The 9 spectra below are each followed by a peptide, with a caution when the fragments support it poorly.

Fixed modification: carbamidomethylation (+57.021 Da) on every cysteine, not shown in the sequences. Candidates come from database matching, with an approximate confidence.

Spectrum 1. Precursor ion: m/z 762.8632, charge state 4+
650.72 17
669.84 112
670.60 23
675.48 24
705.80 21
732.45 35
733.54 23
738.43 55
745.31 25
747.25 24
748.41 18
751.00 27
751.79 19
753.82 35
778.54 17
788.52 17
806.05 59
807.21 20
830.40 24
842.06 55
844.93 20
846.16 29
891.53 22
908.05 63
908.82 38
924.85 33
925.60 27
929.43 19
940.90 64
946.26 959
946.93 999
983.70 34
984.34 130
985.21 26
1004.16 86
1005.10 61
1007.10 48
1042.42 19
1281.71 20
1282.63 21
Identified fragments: none
ID: unknown
Observed mass: 3047.424 Da

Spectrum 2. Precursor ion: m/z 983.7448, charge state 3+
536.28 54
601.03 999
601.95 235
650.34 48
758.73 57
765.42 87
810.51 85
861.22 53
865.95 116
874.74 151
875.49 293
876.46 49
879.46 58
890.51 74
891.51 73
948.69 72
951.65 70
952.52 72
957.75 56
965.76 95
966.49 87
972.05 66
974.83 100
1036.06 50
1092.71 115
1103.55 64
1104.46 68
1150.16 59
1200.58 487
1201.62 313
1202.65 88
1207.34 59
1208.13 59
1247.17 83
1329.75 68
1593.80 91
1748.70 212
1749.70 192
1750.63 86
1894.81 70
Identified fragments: none
ID: not identified
Observed mass: 2948.213 Da

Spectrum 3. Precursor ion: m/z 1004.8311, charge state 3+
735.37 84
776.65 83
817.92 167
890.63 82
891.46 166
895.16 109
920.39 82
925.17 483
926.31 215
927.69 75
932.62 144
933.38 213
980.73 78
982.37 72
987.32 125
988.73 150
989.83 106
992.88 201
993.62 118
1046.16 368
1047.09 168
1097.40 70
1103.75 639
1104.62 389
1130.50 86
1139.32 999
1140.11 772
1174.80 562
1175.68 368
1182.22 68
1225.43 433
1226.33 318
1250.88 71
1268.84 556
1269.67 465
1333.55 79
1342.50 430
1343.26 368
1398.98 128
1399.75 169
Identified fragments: none
ID: no confident match
Observed mass: 3011.471 Da

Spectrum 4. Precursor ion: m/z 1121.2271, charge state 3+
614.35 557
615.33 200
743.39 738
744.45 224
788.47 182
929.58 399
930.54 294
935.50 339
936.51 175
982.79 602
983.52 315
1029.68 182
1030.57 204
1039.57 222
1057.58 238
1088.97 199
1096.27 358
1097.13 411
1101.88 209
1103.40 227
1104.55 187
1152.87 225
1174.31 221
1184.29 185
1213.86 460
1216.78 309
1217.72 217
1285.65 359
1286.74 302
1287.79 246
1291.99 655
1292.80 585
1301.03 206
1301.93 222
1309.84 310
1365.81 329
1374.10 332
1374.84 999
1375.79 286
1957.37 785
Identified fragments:
614.35: y5
743.39: y6
929.58: y8
1057.58: y9
1285.65: y11
1213.86: y21^2
788.47: b6
935.50: b7
1096.27: b18^2
1152.87: b19^2
1216.78: b20^2
1309.84: b22^2
1374.10: b23^2
1039.57: y9-18
1029.68: b17-18^2
1301.03: b22-18^2 or b22-17^2
615.33: y5 iso1
744.45: y6 iso1
936.51: b7 iso1
1286.74: y11 iso1
ID: VREQFQFPQNNLCITSIDIQSVEPVDQR via the M+1 peak, probability 90%
Cleavages seen: 8 of 27
Observed mass: 3360.659 Da (M+1 peak)

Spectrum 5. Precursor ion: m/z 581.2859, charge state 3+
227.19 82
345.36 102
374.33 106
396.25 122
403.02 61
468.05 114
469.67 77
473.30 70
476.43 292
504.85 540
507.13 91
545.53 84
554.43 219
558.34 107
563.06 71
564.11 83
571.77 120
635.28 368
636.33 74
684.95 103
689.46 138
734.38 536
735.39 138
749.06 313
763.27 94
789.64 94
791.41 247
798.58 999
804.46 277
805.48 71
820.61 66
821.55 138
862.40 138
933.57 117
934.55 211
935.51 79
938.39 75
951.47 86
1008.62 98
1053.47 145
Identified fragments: none
ID: unidentified
Observed mass: 1740.836 Da

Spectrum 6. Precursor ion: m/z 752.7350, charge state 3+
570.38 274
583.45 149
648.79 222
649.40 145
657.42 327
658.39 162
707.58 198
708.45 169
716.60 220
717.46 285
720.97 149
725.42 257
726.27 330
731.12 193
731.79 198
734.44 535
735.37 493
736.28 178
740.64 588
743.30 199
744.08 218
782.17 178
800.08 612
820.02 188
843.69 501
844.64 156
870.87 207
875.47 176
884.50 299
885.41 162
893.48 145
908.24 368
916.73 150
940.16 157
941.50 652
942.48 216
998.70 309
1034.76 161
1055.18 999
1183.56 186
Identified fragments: none
ID: unassigned
Observed mass: 2255.183 Da

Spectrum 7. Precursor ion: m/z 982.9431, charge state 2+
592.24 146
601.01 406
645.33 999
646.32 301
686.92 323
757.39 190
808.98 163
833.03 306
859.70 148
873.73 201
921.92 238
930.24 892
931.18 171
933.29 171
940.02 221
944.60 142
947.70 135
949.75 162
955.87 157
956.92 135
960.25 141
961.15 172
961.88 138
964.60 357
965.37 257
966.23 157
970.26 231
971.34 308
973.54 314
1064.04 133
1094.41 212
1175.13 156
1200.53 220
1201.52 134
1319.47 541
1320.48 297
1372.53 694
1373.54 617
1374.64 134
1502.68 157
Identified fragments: none
ID: not identified
Observed mass: 1963.872 Da

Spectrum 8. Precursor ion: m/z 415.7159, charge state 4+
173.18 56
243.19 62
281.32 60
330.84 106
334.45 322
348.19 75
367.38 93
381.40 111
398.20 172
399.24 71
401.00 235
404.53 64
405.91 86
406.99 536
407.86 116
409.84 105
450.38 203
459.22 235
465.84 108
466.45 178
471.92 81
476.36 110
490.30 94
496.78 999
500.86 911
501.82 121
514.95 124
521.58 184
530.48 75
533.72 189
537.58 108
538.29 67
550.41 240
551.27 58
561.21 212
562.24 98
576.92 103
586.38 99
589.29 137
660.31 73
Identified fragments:
450.38: y8^2
500.86: y9^2
334.45: y9^3
550.41: y10^2
367.38: y10^3
490.30: b4
561.21: b5
660.31: b6
381.40: b7^2
538.29: y4-17
562.24: b5 iso1
ID: VFNEAVTAATTDKHR, probability 75%
Observed mass: 1658.834 Da

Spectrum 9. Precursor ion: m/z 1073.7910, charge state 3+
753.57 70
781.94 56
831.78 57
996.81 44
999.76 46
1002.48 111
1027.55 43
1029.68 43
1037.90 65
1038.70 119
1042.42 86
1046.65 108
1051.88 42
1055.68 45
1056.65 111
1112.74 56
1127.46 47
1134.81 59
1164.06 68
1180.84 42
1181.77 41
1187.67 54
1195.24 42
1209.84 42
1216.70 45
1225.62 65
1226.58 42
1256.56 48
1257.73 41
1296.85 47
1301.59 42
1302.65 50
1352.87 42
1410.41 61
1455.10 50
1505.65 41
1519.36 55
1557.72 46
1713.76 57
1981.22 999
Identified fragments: none
ID: no peptide assigned
Observed mass: 3218.351 Da

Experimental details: The analysed material came from Magallana gigas. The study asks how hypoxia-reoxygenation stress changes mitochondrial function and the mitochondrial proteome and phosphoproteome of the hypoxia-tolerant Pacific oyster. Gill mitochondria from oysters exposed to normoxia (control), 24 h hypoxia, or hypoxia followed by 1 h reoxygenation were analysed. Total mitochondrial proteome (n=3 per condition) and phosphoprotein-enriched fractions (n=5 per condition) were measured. Enzyme used for proteolysis: trypsin. MS2 resolution: low (0.5 m/z tolerance).